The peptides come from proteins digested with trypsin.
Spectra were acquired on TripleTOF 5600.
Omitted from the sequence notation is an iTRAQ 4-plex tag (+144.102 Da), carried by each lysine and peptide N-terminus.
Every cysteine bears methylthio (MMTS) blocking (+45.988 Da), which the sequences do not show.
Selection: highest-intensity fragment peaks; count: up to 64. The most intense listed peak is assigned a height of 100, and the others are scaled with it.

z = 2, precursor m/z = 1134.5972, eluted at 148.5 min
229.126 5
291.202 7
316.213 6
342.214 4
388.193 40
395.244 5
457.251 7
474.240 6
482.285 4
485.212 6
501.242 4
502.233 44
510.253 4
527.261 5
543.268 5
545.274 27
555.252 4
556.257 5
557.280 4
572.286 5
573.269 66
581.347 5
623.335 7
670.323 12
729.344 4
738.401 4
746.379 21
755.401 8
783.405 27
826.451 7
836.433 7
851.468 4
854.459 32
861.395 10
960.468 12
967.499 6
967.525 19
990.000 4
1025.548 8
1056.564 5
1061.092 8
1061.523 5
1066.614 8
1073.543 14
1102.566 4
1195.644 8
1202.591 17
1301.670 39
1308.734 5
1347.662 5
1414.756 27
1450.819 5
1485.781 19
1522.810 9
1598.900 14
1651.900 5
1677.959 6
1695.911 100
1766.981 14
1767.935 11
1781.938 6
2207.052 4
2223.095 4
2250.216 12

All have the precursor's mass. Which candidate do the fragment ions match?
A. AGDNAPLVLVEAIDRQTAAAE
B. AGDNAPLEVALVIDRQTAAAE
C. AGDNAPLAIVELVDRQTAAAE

Option C: AGDNAPLAIVELVDRQTAAAE. The number of matched b and y ions is 14 for A, 16 for B and 24 for C.

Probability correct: 99%
Annotation: 388.19: b3, 457.25: RQTA internal, 474.24: a4, 485.21: b4-NH3, 501.24: DRQT internal, 502.23: b4, 545.27: a5, 555.25: b5-H2O, 556.26: b5-NH3, 573.27: b5, 670.32: b6, 729.34: y7-NH3, 746.38: y7, 783.41: b7, 826.45: a8, 836.43: b8-H2O, 854.46: b8, 861.40: y8, 960.47: y9, 967.53: b9, 990.00: y19-NH3 2+, 1025.55: b19 2+, 1061.09: b20 2+, 1066.61: b10, 1073.54: y10, 1195.64: b11, 1202.59: y11, 1301.67: y12, 1308.73: b12, 1414.76: y13, 1485.78: y14, 1522.81: b14, 1598.90: y15, 1695.91: y16, 1766.98: y17